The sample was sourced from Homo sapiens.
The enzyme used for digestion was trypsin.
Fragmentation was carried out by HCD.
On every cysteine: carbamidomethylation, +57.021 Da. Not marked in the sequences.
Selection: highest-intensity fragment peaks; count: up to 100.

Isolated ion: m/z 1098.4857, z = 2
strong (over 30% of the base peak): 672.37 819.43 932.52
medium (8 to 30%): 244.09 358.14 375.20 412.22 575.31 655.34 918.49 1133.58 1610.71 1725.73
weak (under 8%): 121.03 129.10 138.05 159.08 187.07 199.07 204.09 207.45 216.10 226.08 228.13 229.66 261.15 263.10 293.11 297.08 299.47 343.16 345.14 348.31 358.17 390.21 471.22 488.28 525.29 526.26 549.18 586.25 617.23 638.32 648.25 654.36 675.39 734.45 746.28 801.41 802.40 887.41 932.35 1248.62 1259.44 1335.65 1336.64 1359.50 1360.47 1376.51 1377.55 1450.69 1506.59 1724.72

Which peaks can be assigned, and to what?
y2+ = 261.15; y3+ = 375.20; y4+ = 488.28; y5+ = 575.31; y6+ = 672.37; y7+ = 819.43; y8+ = 918.49; y10+ = 1133.58; y11+ = 1248.62; y12+ = 1335.65; y14+ = 1610.71; y15+ = 1725.73; b2+ = 244.09; b3+ = 358.14; b4+ = 471.22; b5+ = 586.25; b6+ = 746.28; y1-H2O+ = 129.10; y3-NH3+ = 358.17; y6-H2O+ = 654.36; y6-NH3+ = 655.34; y7-H2O+ = 801.41; y7-NH3+ = 802.40; b2-H2O+ = 226.08; b12-H2O+ = 1359.50; b13-H2O+ = 1506.59; a2+ = 216.10; NL internal = 228.13; NLD internal = 343.16; PSLN internal = 412.22; PSLNN internal = 526.26

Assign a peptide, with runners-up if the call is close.
NENLDCN[Deamidated]SDSQVFPSLNNK (0.90)

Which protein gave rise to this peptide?
Transmembrane protein 87B (TMEM87B, Q96K49), residues 134 to 152.

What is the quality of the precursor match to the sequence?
+6.0 ppm, based on a calculated m/z of 1098.4791.